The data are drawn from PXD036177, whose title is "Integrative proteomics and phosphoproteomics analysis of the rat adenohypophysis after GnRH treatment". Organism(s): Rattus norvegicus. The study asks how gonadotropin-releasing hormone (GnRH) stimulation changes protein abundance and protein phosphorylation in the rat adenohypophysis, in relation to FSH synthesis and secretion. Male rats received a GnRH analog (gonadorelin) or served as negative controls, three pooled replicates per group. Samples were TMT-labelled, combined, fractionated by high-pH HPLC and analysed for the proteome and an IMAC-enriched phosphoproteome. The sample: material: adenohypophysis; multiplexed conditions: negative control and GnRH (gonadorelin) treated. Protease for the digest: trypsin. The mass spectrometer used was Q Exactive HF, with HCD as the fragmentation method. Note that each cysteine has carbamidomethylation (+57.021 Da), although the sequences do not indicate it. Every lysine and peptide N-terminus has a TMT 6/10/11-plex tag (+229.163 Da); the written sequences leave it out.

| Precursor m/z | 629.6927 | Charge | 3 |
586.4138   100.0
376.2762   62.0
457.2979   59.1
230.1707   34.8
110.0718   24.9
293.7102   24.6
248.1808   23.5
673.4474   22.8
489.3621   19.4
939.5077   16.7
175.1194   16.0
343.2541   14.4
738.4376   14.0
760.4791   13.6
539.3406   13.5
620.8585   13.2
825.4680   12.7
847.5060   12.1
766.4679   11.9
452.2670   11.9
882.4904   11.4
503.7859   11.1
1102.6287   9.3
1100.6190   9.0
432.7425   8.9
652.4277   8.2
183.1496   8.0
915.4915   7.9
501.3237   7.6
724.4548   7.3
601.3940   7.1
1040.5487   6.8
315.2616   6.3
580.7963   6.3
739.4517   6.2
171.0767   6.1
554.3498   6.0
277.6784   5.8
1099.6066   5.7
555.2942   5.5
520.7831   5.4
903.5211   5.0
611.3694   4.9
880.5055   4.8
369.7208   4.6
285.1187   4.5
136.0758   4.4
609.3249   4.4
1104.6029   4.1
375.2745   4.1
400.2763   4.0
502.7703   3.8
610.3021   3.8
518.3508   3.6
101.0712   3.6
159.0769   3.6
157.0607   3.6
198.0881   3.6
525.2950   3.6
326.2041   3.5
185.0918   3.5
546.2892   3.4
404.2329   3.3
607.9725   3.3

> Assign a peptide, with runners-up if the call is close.
INPPSSGGTSSSPIK
Estimated probability: 99%

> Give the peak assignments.
376.2762 y1, 489.3621 y2, 586.4138 y3, 293.7102 y3^2, 673.4474 y4, 760.4791 y5, 847.5060 y6, 343.2541 b1, 457.2979 b2, 554.3498 b3, 738.4376 b5, 825.4680 b6, 882.4904 b7, 939.5077 b8, 1040.5487 b9, 315.2616 a1, 159.0769 internal GT, 185.0918 internal PS, 230.1707 whole tag